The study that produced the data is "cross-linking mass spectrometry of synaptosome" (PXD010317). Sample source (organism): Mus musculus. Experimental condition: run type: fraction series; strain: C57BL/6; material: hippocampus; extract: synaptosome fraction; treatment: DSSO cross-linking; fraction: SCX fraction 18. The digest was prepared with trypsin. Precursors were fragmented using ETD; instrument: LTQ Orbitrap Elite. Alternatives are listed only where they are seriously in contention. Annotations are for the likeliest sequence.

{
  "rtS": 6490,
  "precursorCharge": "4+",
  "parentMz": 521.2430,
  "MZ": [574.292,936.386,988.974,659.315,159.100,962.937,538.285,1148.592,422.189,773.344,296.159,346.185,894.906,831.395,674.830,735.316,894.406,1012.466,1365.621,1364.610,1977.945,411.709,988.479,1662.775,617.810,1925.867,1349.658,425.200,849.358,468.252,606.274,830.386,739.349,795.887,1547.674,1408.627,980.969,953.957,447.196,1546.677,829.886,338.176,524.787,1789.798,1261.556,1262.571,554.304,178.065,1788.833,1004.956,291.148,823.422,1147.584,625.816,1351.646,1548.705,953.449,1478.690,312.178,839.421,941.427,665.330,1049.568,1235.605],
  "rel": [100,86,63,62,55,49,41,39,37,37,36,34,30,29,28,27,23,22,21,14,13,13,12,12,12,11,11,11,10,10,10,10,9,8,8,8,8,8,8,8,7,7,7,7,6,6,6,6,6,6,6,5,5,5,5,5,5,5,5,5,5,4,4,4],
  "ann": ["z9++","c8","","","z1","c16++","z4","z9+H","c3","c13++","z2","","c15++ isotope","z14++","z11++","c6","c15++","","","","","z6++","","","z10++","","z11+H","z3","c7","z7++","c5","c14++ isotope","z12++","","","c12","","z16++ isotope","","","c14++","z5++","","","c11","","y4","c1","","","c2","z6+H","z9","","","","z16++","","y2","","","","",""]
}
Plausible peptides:
#1 C[Carbamidomethyl]LMSPENSDPLFHLEHR, 0.99
Mods: carbamidomethylation on C1 | Molecular formula: C89H136N26O28S2 | Monoisotopic mass: 2080.9459 Da | Intensity explained: 68% | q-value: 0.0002 | Protein's organism: Mus musculus | Observed mass: 2080.943 Da | Residues whose order the peaks leave open: S4-P5, D9-P10